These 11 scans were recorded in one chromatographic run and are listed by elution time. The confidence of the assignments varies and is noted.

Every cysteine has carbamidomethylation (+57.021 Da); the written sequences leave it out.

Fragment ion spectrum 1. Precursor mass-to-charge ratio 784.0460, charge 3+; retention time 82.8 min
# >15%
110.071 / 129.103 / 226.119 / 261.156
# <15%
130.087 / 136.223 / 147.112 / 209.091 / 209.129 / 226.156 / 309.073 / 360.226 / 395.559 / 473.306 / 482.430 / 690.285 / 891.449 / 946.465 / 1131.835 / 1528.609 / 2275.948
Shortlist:
1. KPS[Phospho]GLNGEASKSQEM[Oxidation]VHLVNK at M+1 (long shot, 25%)
2. KPSGLNGEASKS[Phospho]QEM[Oxidation]VHLVNK at M+1 (long shot, 25%)
3. KPSGLNGEAS[Phospho]KSQEM[Oxidation]VHLVNK at M+1 (long shot, 20%)
4. KPS[Phospho]GLN[Deamidated]GEASKSQEM[Oxidation]VHLVNK (long shot, 15%)
Peak annotations (top candidate):
Imm-H	110.071
y1-H2O	129.103
y1-NH3	130.087
y1	147.112
b2-NH3	209.129
b2	226.156
y2	261.156
y3	360.226
y4	473.306
b18-H3PO4++	946.465

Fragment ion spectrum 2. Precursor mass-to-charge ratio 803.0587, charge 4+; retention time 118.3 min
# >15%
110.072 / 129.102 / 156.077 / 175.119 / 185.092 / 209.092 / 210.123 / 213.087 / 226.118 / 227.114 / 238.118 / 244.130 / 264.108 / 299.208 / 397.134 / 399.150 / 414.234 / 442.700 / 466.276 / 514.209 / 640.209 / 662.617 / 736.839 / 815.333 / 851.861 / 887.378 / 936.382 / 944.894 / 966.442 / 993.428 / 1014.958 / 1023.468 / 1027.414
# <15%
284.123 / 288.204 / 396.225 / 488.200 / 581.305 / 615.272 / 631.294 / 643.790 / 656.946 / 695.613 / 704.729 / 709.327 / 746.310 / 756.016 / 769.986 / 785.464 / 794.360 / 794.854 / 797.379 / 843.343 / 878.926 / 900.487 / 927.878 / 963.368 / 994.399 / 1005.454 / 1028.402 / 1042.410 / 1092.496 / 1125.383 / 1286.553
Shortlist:
1. KGLN[Deamidated]GCDS[Phospho]PDPDADDS[Phospho]VGHSPESEDKYR at M+1 (very likely, 90%)
Monoisotopic mass: 3207.2013 Da; Order not shown by the fragments: K1-L3, G5-C6, S8-D10, P11-D12, A13-D14, D15-S20, P21-E22, S23-E24, K26-Y27
Peak annotations:
Imm-H	110.072
y1	175.119
int. SP	185.092
int. PD	213.087
int. DK	244.130
int. PDA	284.123
b3	299.208
b4-H2O	396.225
int. DPDA	399.150
b4	414.234
y3	466.276
b10-H3PO4++	514.209
y4	581.305
y10-H2O++	615.272
b6	631.294
y11-H2O++	643.790
y13-H3PO4++	736.839
b7	746.310
y14-H3PO4++	794.360
y6	797.379
b8-H3PO4	815.333
y14++	843.343
y15-H3PO4++	851.861
y16-H3PO4++	887.378
y16-NH3++	927.878
y16++	936.382
y17-H3PO4++	944.894
y18-H3PO4++	993.428
y8-H2O	1005.454
y8	1023.468
b10-H3PO4	1027.414
y18++	1042.410
y9-H2O	1092.496
b10	1125.383
y11-H2O	1286.553

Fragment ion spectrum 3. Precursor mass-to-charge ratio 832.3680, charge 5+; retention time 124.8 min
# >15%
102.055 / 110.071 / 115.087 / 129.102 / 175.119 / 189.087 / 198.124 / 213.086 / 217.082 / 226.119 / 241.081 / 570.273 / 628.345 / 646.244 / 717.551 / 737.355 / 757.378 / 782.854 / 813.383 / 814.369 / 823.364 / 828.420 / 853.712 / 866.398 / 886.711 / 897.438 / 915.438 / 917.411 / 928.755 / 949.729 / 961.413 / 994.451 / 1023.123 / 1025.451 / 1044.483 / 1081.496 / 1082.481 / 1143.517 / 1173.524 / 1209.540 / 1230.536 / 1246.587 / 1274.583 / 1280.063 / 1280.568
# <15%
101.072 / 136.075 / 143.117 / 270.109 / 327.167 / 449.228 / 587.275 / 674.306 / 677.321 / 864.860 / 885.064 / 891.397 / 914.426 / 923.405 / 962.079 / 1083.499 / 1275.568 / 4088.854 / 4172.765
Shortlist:
1. TDRVGVEASEETPQTSS[Phospho]SSARPGTPSDHQSQEASQFER at M+2 (long shot, 15%)
2. TDRVGVEASEETPQTS[Phospho]SSSARPGTPSDHQSQEASQFER at M+2 (long shot, 15%)
3. TDRVGVEASEETPQTSSS[Phospho]SARPGTPSDHQSQEASQFER at M+2 (long shot, 15%)
4. TDRVGVEASEETPQTSSSSARPGT[Phospho]PSDHQSQEASQFER at M+2 (long shot, 15%)
The site of the modification is ambiguous.
Peak annotations (top candidate):
Imm-Q	101.072
Imm-E	102.055
Imm-H	110.071
y1	175.119
a2	189.087
b2	217.082
y3++	226.119
int. TPQ	327.167
b9-H2O++	449.228
b11++	587.275
b6	628.345
b13-H2O++	677.321
y6	737.355
b7	757.378
y14-H2O++	814.369
y14++	823.364
b8	828.420
y7	866.398
b9-H2O	897.438
b9	915.438
y26+++	961.413
y8	994.451
b10	1044.483
y9	1081.496
b11	1173.524
y10	1209.540
a12	1246.587
b12	1274.583
y24-H3PO4++	1280.063
y24-H3PO4++ isotope	1280.568

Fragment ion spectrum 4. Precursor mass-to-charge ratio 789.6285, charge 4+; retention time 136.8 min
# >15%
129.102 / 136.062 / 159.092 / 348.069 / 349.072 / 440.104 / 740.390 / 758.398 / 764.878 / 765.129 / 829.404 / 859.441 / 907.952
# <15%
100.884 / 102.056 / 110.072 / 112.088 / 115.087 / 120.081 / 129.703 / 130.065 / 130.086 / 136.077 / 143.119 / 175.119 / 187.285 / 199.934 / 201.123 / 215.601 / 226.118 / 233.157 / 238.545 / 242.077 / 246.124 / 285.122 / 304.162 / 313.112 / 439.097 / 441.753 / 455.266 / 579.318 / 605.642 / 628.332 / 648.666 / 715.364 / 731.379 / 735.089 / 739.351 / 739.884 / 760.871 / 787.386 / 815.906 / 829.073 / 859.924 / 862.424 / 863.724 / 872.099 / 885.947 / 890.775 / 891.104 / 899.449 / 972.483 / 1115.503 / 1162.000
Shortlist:
1. LSWGKGS[Phospho]SGGSGAKPSDAASEAARPATSTLNR at M+1 (toss-up, 40%)
2. LSWGKGSS[Phospho]GGSGAKPSDAASEAARPATSTLNR at M+1 (long shot, 30%)
3. LSWGKGSSGGS[Phospho]GAKPSDAASEAARPATSTLNR at M+1 (long shot, 15%)
The site of the modification is ambiguous.
Peak annotations (top candidate):
Imm-E	102.056
Imm-R-NH3	112.088
Imm-W	159.092
y1	175.119
b2	201.123
y11++	579.318
y18+++	605.642
y30++++	739.351
y15++	758.398
prec-H3PO4++++	764.878
prec-H3PO4++++ isotope	765.129
y16++	815.906
y17++	859.441
b10-H3PO4	899.449
y18++	907.952

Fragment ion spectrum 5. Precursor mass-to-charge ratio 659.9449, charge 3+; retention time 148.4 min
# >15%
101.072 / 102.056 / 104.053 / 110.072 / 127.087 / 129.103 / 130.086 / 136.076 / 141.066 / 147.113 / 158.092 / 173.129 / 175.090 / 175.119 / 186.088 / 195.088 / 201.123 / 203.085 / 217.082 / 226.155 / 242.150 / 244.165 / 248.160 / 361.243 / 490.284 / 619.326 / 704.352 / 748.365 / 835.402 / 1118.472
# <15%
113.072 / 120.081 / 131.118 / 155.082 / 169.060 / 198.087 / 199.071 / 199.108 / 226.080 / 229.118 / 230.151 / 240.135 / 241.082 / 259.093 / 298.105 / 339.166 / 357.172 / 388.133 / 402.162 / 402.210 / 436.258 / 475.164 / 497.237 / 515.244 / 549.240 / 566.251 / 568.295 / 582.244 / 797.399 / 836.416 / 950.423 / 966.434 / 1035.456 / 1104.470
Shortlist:
1. NATDLQNSS[Phospho]MSEEELTK at M+1 (toss-up, 60%)
2. NATDLQNS[Phospho]SMSEEELTK at M+1 (long shot, 35%)
The site of the modification is ambiguous.
Peak annotations (top candidate):
Imm-Q	101.072
Imm-E	102.056
Imm-M	104.053
y1-H2O	129.103
y1-NH3	130.086
y1	147.113
a2	158.092
b2-NH3	169.060
b2	186.088
y2-H2O	230.151
y2	248.160
y3	361.243
int. EEE	388.133
b4	402.162
int. SEEE	475.164
y4	490.284
b5-H2O	497.237
b5	515.244
y5	619.326
y6	748.365
y7	835.402
y8	966.434
y9-H3PO4	1035.456

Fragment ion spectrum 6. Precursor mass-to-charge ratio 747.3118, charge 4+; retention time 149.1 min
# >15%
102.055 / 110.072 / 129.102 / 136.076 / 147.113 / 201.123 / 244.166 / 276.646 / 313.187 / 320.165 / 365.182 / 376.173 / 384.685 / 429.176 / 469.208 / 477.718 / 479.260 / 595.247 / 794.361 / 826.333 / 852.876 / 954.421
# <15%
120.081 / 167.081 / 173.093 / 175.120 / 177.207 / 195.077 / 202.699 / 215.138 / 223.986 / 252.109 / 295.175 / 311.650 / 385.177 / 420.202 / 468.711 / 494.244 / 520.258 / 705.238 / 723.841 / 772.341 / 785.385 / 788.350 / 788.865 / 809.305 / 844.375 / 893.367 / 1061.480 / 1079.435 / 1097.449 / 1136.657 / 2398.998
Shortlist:
1. KTAHNSEADLEES[Phospho]FNEHELEPSS[Phospho]PK at M+1 (very likely, 85%)
Monoisotopic mass: 2984.2114 Da; Order not shown by the fragments: K1-N5, L10-E20, P21-S23
Peak annotations:
Imm-E	102.055
Imm-H	110.072
Imm-F	120.081
y1-H2O	129.102
y1	147.113
int. TA	173.093
y2	244.166
int. HN	252.109
b5++	276.646
b6-NH3++	311.650
y3-H3PO4	313.187
b6++	320.165
b7-NH3++	376.173
b7++	384.685
b8++	420.202
b9-H2O++	468.711
b9-NH3++	469.208
b9++	477.718
y5	595.247
b9	954.421

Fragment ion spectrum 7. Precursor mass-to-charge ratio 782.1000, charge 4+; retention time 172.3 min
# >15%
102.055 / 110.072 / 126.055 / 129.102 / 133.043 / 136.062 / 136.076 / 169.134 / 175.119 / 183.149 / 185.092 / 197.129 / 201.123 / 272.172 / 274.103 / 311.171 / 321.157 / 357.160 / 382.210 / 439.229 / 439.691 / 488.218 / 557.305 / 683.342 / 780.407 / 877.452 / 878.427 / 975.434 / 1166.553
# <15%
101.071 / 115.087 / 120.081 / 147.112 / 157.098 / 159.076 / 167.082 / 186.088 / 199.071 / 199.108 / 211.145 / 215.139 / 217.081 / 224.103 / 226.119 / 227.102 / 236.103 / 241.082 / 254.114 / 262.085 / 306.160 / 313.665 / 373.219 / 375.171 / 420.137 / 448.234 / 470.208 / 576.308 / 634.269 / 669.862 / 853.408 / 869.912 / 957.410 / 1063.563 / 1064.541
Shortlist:
1. LTCMQSCSAPVNAGPSSLASEPPGS[Phospho]PSTPR at M+2 (very likely, 85%)
Monoisotopic mass: 3122.3508 Da; Order not shown by the fragments: L1-T2, M4-Q5, S6-E21, P23-S25, P26-S27
Peak annotations:
Imm-Q	101.071
Imm-E	102.055
Imm-C(cam)	133.043
int. PS-CO	157.098
int. SA	159.076
int. PS-H2O	167.082
y1	175.119
int. PS	185.092
int. NA	186.088
b2-H2O	197.129
int. SE-H2O	199.071
int. TP	199.108
int. SL	201.123
b2	215.139
int. SE	217.081
int. AGP	226.119
int. EP	227.102
int. TC	262.085
y2	272.172
int. PVN	311.171
y6-H3PO4++	313.665
b3-H2O	357.160
y3	373.219
b3	375.171
int. APVN	382.210
int. CMQ	420.137
y9-H3PO4++	439.229
y8++	439.691
y9++	488.218
y5	557.305
b5	634.269
y7-H3PO4	683.342
y8-H3PO4	780.407
y9-H3PO4	877.452
y9-H2O	957.410
y9	975.434

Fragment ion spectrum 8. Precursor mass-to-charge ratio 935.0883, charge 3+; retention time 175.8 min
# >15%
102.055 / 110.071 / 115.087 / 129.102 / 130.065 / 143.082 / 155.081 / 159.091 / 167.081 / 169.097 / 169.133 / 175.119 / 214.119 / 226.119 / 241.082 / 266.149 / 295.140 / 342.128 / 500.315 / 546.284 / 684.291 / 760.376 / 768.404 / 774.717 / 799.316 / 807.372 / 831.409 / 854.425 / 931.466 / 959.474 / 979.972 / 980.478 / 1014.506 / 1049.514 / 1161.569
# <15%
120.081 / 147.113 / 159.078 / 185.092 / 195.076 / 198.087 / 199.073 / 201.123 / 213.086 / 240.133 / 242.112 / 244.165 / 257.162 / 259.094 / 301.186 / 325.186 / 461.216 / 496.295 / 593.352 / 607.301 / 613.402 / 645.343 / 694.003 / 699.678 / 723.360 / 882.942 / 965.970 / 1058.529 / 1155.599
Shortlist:
1. AAAAPGAS[Phospho]PS[Phospho]PGGDAAWSEAGPGPRPLAR at M+1 (very likely, 90%)
Monoisotopic mass: 2801.2324 Da; Order not shown by the fragments: A4-S10, G13-D14, A15-E19, A20-A28
Peak annotations:
Imm-E	102.055
a2	115.087
b2	143.082
Imm-W	159.091
y1	175.119
b3	214.119
int. APG	226.119
int. AAP	240.133
y10++	496.295
y15++	768.404
y17++	854.425
y18++	882.942
y19++	931.466
y20-H3PO4++	965.970
y21-H3PO4++	1014.506

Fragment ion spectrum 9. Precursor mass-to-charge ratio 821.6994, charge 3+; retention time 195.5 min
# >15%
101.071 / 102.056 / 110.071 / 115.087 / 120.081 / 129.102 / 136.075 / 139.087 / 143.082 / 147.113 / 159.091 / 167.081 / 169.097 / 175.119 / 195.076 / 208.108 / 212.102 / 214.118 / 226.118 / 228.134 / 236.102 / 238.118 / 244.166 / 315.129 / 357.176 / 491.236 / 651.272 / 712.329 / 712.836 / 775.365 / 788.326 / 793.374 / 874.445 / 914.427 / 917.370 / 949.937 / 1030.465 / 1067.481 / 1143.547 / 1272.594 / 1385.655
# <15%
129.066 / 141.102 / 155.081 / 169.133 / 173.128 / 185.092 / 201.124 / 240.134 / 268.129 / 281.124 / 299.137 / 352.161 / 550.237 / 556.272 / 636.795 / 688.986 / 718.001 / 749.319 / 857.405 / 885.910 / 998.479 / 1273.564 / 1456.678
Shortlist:
1. AAASS[Phospho]PAGGGAEALELLEHCGVCR (likely, 80%)
2. AAAS[Phospho]SPAGGGAEALELLEHCGVCR (long shot, 15%)
The site of the modification is ambiguous.
Peak annotations (top candidate):
int. AG-CO	101.071
Imm-E	102.056
Imm-H	110.071
a2	115.087
int. AG	129.066
int. PA-CO	141.102
b2	143.082
int. PA	169.097
y1	175.119
b3	214.118
int. PAG	226.118
int. GGAE	315.129
y4	491.236
y10++	636.795
y5	651.272
y6	788.326
y13++	793.374
y15++	857.405
y16++	885.910
y17++	914.427
y7	917.370
y18++	949.937
y19++	998.479
y8	1030.465
y9	1143.547
y10	1272.594
y11	1385.655
y12	1456.678

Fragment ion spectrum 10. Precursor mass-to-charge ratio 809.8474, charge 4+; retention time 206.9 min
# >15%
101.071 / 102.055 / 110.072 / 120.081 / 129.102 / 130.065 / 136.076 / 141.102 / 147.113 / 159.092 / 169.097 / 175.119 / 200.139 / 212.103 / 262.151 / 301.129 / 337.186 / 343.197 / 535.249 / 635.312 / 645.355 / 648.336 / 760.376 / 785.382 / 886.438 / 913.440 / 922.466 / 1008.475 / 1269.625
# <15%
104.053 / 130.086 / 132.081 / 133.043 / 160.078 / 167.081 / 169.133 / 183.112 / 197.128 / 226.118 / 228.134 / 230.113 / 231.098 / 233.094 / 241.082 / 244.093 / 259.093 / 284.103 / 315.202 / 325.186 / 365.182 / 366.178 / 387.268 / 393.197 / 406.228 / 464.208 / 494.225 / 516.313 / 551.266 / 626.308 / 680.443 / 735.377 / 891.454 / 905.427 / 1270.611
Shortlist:
1. ASALLFS[Phospho]S[Phospho]DEEDQWNIPASQTHLASDSR at M+1 (very likely, 85%)
Monoisotopic mass: 3234.3544 Da; Order not shown by the fragments: A1-A3, L5-I16, P17-A18, S19-Q20, S25-D26
Peak annotations:
Imm-Q	101.071
Imm-E	102.055
Imm-H	110.072
Imm-F	120.081
int. PA-CO	141.102
Imm-W	159.092
int. PA	169.097
y1	175.119
int. NI-CO	200.139
b3-H2O	212.103
int. NI	228.134
b3	230.113
int. EE-CO	231.098
int. EE-H2O	241.082
int. DQ	244.093
int. EE	259.093
y2	262.151
int. WN	301.129
a4	315.202
b4-H2O	325.186
b4	343.197
y7++	393.197
y4	464.208
y5	535.249
y10++	551.266
y12-H2O++	626.308
y12++	635.312
y6	648.336
y7	785.382
y8	886.438
y12	1269.625

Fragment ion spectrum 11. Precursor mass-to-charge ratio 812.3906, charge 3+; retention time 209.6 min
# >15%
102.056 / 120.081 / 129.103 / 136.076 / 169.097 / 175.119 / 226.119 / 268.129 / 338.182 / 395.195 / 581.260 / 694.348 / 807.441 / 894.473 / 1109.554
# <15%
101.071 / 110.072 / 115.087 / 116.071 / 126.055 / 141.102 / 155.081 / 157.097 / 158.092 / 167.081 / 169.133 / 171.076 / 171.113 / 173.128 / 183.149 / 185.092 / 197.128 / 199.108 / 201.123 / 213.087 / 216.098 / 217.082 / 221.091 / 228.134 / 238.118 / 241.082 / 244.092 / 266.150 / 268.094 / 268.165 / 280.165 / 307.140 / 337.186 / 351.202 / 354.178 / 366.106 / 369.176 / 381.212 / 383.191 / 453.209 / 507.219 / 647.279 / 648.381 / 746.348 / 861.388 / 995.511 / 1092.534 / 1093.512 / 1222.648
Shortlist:
1. TPS[Phospho]LPAVDTSYINTSLIQDYR at M+1 (very likely, 95%)
Monoisotopic mass: 2433.1465 Da; Order not shown by the fragments: T1-P2, L4-A6, T9-Y11
Peak annotations:
Imm-Q	101.071
Imm-Y	136.076
int. PA-CO	141.102
y1-NH3	158.092
int. PA	169.097
a2	171.113
int. SL-CO	173.128
y1	175.119
b2	199.108
int. SL	201.123
int. NT	216.098
int. DT	217.082
int. IN	228.134
int. QD	244.092
b3-H3PO4	268.129
int. PAV	268.165
y2	338.182
b3	366.106
b4-H3PO4	381.212
int. PAVD	383.191
y3	453.209
y4	581.260
b6	647.279
b7-H3PO4	648.381
y5	694.348
b7	746.348
y6	807.441
b8	861.388
y7	894.473
y8	995.511
y9-NH3	1092.534
y9	1109.554
y10	1222.648

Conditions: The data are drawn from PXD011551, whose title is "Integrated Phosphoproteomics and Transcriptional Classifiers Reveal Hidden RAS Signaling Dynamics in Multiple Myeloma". The sample is from Homo sapiens. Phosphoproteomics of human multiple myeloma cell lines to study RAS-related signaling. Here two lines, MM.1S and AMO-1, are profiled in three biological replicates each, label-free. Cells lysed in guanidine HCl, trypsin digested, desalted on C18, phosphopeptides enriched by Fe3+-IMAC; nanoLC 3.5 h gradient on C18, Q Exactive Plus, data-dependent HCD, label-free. Protein digestion was performed with trypsin. Instrument = Q Exactive Plus; fragmentation = HCD.